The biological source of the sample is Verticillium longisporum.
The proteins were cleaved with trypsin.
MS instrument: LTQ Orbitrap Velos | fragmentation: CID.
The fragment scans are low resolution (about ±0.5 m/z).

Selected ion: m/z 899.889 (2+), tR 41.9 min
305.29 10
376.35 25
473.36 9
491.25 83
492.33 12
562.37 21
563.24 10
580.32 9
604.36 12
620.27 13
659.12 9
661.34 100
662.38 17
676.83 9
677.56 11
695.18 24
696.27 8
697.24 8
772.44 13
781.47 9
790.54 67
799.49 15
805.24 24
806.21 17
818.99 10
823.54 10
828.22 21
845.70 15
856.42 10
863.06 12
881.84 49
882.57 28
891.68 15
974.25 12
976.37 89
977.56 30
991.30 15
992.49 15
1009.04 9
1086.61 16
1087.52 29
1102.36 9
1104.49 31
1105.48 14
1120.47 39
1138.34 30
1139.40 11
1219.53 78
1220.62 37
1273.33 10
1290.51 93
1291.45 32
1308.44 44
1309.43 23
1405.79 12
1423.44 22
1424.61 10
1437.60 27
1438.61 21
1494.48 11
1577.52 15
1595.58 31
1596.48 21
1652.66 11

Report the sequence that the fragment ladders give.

Precursor record: m/z 899.889 | charge 2+ | neutral mass 1797.763 Da.

The y ions, taken from the C-terminus, build up from water plus a proton (19.018):
y? 491.25: +472.23 = a stretch that the mass alone does not identify
y? 604.36: +113.11 = L/I
y? 661.34: +56.98 = G
y? 976.37: +315.03 = maybe E + W; order not shown
y? 1104.49: +128.12 = K/Q
y? 1219.53: +115.04 = D
y? 1290.51: +70.98 = A
y? 1437.60: +147.09 = F
The gap from the last y ion to the whole peptide (MH+) is 361.17, which corresponds to a stretch that the mass alone does not identify

b series, read from the N-terminus, starting from a proton (1.007):
b? 695.18: +694.17 = a stretch that the mass alone does not identify
b? 1138.34: +443.16 = a stretch that the mass alone does not identify
b? 1308.44: +170.10 = maybe A + V, or G + L/I; order not shown
b? 1423.44: +115.00 = D
b? 1494.48: +71.04 = A
b? 1595.58: +101.10 = T
b? 1652.66: +57.08 = G
Taking water and the last b ion from MH+ leaves 128.10 = K/Q

The steps fix <361.17>FAD(K/Q)<315.03>GLDATG(K/Q), where a mass stands for residues that they leave open. Leu and Ile weigh the same, so both are written L.

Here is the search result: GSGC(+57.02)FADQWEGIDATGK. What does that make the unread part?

361.17 = GSGC(+57.02) (calculated 361.106)
315.03 = WE (calculated 315.122)
Its calculated mass is 1797.763 Da, and the precursor gives 1797.763.

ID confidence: firm, 99%
Annotation: 491.25 (y5), 604.36 (y6), 661.34 (y7), 976.37 (y9), 1104.49 (y10), 1219.53 (y11), 1290.51 (y12), 1437.60 (y13), 799.49 (y14²⁺), 695.18 (b7), 1138.34 (b10), 1308.44 (b12), 1423.44 (b13), 1494.48 (b14), 1595.58 (b15), 1652.66 (b16), 818.99 (y15-H2O²⁺), 805.24 (b8-H2O), 991.30 (b9-H2O), 1577.52 (b15-H2O), 790.54 (y8 or y14-H2O²⁺), 492.33 (y5+i), 662.38 (y7+i), 696.27 (b7+i), 977.56 (y9+i), 1105.48 (y10+i), 1139.40 (b10+i), 1220.62 (y11+i), 1291.45 (y12+i), 1309.43 (b12+i), 1424.61 (b13+i), 1438.61 (y13+i), 1596.48 (b15+i)